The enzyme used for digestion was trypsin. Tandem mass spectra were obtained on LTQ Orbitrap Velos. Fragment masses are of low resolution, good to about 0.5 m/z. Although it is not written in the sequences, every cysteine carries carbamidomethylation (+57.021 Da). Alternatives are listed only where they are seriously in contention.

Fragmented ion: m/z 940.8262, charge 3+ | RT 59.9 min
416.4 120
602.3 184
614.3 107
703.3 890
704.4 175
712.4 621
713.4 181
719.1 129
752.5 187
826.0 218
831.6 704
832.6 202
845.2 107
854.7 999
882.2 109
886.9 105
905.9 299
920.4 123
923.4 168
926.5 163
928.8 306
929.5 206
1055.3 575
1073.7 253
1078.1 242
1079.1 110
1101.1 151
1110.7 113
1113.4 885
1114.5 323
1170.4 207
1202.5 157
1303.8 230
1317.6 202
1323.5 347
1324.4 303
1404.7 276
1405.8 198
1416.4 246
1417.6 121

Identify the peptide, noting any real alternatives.
IVDRIDNDGDGFVTTEELKTWIKR
Estimated probability: 0.99

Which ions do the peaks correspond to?
854.7	y14++
703.3	y5+
1113.4	b10+
831.6	y6+
712.4	b6+
1055.3	y18++
1323.5	b23++
1114.5	b10+ 13C
1404.7	y11+
1073.7	y8+
1303.8	y10+
826.0	y13++
1170.4	b11+
832.6	y6+ 13C
1317.6	b12+
1405.8	y11+ 13C
752.5	y12++
602.3	y4+
713.4	b6+ 13C
704.4	y5+ 13C
923.4	b8-H2O+
926.5	y7-H2O+
1202.5	y9+
1101.1	b20-H2O++
416.4	y3+ or y6++

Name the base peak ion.
The ion y14++ gives the peak at m/z 854.7; it corresponds to the last 14 residues (GFVTTEELKTWIKR), charge 2+.